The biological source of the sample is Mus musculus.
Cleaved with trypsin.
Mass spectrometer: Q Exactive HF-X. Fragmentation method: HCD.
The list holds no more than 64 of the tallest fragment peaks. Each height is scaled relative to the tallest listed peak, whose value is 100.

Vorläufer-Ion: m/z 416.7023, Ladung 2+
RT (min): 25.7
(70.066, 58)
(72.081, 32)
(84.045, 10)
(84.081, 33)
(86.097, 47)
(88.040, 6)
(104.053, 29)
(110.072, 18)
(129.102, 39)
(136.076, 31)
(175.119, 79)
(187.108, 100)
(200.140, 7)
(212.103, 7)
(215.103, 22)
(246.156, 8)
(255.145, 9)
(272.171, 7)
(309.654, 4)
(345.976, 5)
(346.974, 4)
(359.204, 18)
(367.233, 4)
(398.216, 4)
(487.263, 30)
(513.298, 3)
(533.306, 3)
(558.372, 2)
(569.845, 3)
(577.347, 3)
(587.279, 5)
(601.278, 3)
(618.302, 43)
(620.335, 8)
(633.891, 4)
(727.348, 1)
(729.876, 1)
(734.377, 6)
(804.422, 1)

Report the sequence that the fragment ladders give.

Converting the precursor at m/z 416.7023 (2+) to neutral mass gives 831.390 Da.

y fragments, read from the C-terminus, starting with one water and one proton (19.018):
y1 175.119: +156.101 = R
y2 272.171: +97.052 = P
y3 359.204: +87.033 = S
y4 487.263: +128.059 = Q
y5 618.302: +131.039 = M
MH+ exceeds the last y ion by 214.10, corresponding to maybe D + V; order not shown

Partial sequence: {214.10}MQSPR.

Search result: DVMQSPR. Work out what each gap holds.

214.10 Da is DV, whose residues add up to 214.095.
Total: 831.391 Da calculated, 831.390 Da from the precursor.

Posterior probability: 99%
Fragment annotation: {"a2": 187.11, "y1": 175.12, "imm. P": 70.07, "y5": 618.30, "imm. V": 72.08, "y4": 487.26, "imm. M": 104.05, "b2": 215.10, "y3": 359.20, "imm. Q-NH3": 84.05, "y2-NH3": 255.15, "y2": 272.17, "a1": 88.04, "y5++": 309.65, "y5-NH3": 601.28}